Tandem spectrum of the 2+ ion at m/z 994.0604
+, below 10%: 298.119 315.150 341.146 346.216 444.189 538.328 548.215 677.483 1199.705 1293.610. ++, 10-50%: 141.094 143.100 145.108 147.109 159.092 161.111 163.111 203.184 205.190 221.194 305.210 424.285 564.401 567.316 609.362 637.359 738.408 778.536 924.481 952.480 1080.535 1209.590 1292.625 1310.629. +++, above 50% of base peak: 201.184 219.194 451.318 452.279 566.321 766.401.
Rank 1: (+304.21)-FNAEWQETLLK(+304.21) (99%)
PTMs: an iTRAQ 8-plex tag on the N-terminus and an iTRAQ 8-plex tag on K11; Theoretical neutral mass: 1986.1036 Da; Explained intensity: 61%; Bond coverage: 10 of 10; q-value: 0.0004; Species: Phaeodactylum tricornutum; Precursor neutral mass: 1986.106 Da; Order not shown by the fragments: none
Fragment ions: 451.318 y1; 564.401 y2; 677.483 y3; 778.536 y4; 452.279 b1; 566.321 b2; 637.359 b3; 766.401 b4; 952.480 b5; 1080.535 b6; 1209.590 b7; 1310.629 b8; 1292.625 b8-H2O; 1293.610 b8-NH3; 424.285 a1; 538.328 a2; 609.362 a3; 738.408 a4; 924.481 a5; 444.189 internal EWQ; 159.092 imm. W; 305.210 whole tag

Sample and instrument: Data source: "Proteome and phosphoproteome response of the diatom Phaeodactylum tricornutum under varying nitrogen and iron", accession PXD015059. The specimen is from Phaeodactylum tricornutum. Sample details: material: cells. Proteins were digested with trypsin. Data acquired on LTQ Orbitrap Velos.